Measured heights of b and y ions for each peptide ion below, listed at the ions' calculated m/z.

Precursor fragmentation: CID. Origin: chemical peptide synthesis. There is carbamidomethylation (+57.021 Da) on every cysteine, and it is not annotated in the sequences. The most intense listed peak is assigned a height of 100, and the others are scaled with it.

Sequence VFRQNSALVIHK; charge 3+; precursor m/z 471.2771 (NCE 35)
#1 (142.589,1) <y2^2+>
#2 (147.113,15) <y1>
#3 (199.132,8) <y3^2+>
#4 (202.126,2) <b3^2+>
#5 (247.144,8) <b2>
#6 (248.666,12) <y4^2+>
#7 (266.156,7) <b4^2+>
#8 (284.172,18) <y2>
#9 (305.208,13) <y5^2+>
#10 (340.726,24) <y6^2+>
#11 (366.693,14) <b6^2+>
#12 (384.242,26) <y7^2+>
#13 (397.256,42) <y3>
#14 (402.212,43) <b7^2+>
#15 (403.245,25) <b3>
#16 (441.264,24) <y8^2+>
#17 (458.754,56) <b8^2+>
#18 (496.324,100) <y4>
#19 (505.293,15) <y9^2+>
#20 (508.288,13) <b9^2+>
#21 (531.304,8) <b4>
#22 (564.830,13) <b10^2+>
#23 (583.344,69) <y10^2+>
#24 (609.408,99) <y5>
#25 (633.359,47) <b11^2+>
#26 (645.347,11) <b5>
#27 (656.878,32) <y11^2+>
#28 (680.445,45) <y6>
#29 (732.379,13) <b6>
#30 (767.477,10) <y7>
#31 (803.416,26) <b7>
#32 (881.520,1) <y8>
#33 (916.500,11) <b8>
#34 (1015.568,1) <b9>
#35 (1128.652,5) <b10>

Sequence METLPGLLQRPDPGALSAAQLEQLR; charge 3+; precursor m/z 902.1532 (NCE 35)
#1 (261.090,7) <b2>
#2 (273.156,1) <y4^2+>
#3 (288.203,7) <y2>
#4 (329.698,1) <y5^2+>
#5 (362.138,32) <b3>
#6 (416.262,18) <y3>
#7 (429.246,24) <y7^2+>
#8 (464.764,3) <y8^2+>
#9 (475.222,32) <b4>
#10 (508.280,4) <y9^2+>
#11 (545.304,43) <y4>
#12 (572.275,10) <b5>
#13 (600.341,13) <y11^2+>
#14 (629.296,3) <b6>
#15 (658.388,49) <y5>
#16 (676.356,22) <b12^2+>
#17 (677.378,71) <y13^2+>
#18 (734.891,4) <y14^2+>
#19 (742.380,23) <b7>
#20 (753.393,10) <b14^2+>
#21 (783.418,54) <y15^2+>
#22 (786.447,47) <y6>
#23 (788.911,66) <b15^2+>
#24 (845.453,87) <b16^2+>
#25 (855.464,13) <b8>
#26 (857.484,66) <y7>
#27 (861.468,72) <y16^2+>
#28 (888.969,33) <b17^2+>
#29 (924.488,22) <b18^2+>
#30 (925.498,60) <y17^2+>
#31 (928.521,44) <y8>
#32 (982.040,100) <y18^2+>
#33 (983.523,44) <b9>
#34 (1015.553,77) <y9>
#35 (1024.036,27) <b20^2+>
#36 (1038.582,8) <y19^2+>
#37 (1067.092,27) <y20^2+>
#38 (1080.578,69) <b21^2+>
#39 (1128.637,29) <y10>
#40 (1139.624,26) <b10>
#41 (1145.099,10) <b22^2+>
#42 (1199.674,9) <y11>
#43 (1209.128,17) <b23^2+>
#44 (1236.677,1) <b11>
#45 (1256.696,8) <y12>
#46 (1265.670,44) <b24^2+>
#47 (1287.206,15) <y24^2+>
#48 (1351.704,42) <b12>
#49 (1353.749,57) <y13>
#50 (1448.757,1) <b13>
#51 (1468.775,3) <y14>
#52 (1505.778,4) <b14>
#53 (1565.828,10) <y15>
#54 (1576.815,7) <b15>
#55 (1919.005,1) <b19>

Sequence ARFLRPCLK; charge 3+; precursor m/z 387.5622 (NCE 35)
#1 (114.576,1) <b2^2+>
#2 (147.113,11) <y1>
#3 (188.111,1) <b3^2+>
#4 (210.617,1) <y3^2+>
#5 (228.146,4) <b2>
#6 (259.144,4) <y4^2+>
#7 (260.197,2) <y2>
#8 (337.194,1) <y5^2+>
#9 (371.230,4) <b6^2+>
#10 (375.214,4) <b3>
#11 (393.736,1) <y6^2+>
#12 (420.228,1) <y3>
#13 (488.298,7) <b4>
#14 (507.787,55) <b8^2+>
#15 (517.280,100) <y4>
#16 (545.321,1) <y8^2+>
#17 (644.399,1) <b5>
#18 (673.381,1) <y5>
#19 (741.452,1) <b6>
#20 (786.465,1) <y6>
#21 (901.482,1) <b7>
#22 (933.534,1) <y7>
#23 (1014.567,1) <b8>

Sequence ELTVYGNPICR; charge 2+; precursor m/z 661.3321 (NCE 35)
#1 (243.134,3) <b2>
#2 (330.168,1) <y5^2+>
#3 (335.150,10) <y2>
#4 (344.182,6) <b3>
#5 (358.679,1) <y6^2+>
#6 (440.211,3) <y7^2+>
#7 (443.250,9) <b4>
#8 (448.234,2) <y3>
#9 (489.745,3) <y8^2+>
#10 (540.269,22) <y9^2+>
#11 (545.286,56) <y4>
#12 (596.811,1) <y10^2+>
#13 (606.313,18) <b5>
#14 (716.351,92) <y6>
#15 (777.378,7) <b7>
#16 (874.430,1) <b8>
#17 (879.414,100) <y7>
#18 (978.483,17) <y8>
#19 (987.515,3) <b9>
#20 (1079.530,12) <y9>
#21 (1147.545,4) <b10>
#22 (1192.614,1) <y10>

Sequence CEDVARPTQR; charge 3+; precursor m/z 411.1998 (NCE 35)
#1 (152.092,1) <y2^2+>
#2 (175.119,4) <y1>
#3 (251.143,2) <y4^2+>
#4 (290.081,11) <b2>
#5 (303.178,2) <y2>
#6 (329.193,5) <y5^2+>
#7 (364.712,35) <y6^2+>
#8 (366.161,9) <b6^2+>
#9 (414.246,4) <y7^2+>
#10 (414.687,4) <b7^2+>
#11 (465.211,1) <b8^2+>
#12 (471.759,100) <y8^2+>
#13 (501.278,10) <y4>
#14 (504.176,5) <b4>
#15 (529.240,6) <b9^2+>
#16 (536.281,20) <y9^2+>
#17 (575.213,1) <b5>
#18 (657.379,1) <y5>
#19 (728.416,1) <y6>
#20 (731.314,1) <b6>
#21 (828.367,1) <b7>

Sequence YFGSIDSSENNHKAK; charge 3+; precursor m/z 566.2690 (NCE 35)
#1 (218.150,1) <y2>
#2 (242.156,1) <y4^2+>
#3 (299.177,1) <y5^2+>
#4 (311.139,8) <b2>
#5 (346.245,1) <y3>
#6 (356.198,1) <y6^2+>
#7 (368.160,1) <b3>
#8 (420.720,1) <y7^2+>
#9 (455.193,1) <b4>
#10 (464.236,1) <y8^2+>
#11 (507.752,3) <y9^2+>
#12 (568.277,1) <b5>
#13 (597.347,1) <y5>
#14 (621.807,2) <y11^2+>
#15 (665.323,3) <y12^2+>
#16 (676.281,1) <b12^2+>
#17 (683.304,1) <b6>
#18 (693.834,100) <y13^2+>
#19 (711.390,4) <y6>
#20 (740.329,1) <b13^2+>
#21 (767.368,12) <y14^2+>
#22 (775.847,1) <b14^2+>
#23 (840.432,1) <y7>
#24 (857.368,1) <b8>
#25 (927.464,1) <y8>
#26 (986.410,1) <b9>
#27 (1014.496,1) <y9>
#28 (1100.453,1) <b10>
#29 (1129.523,1) <y10>
#30 (1242.607,1) <y11>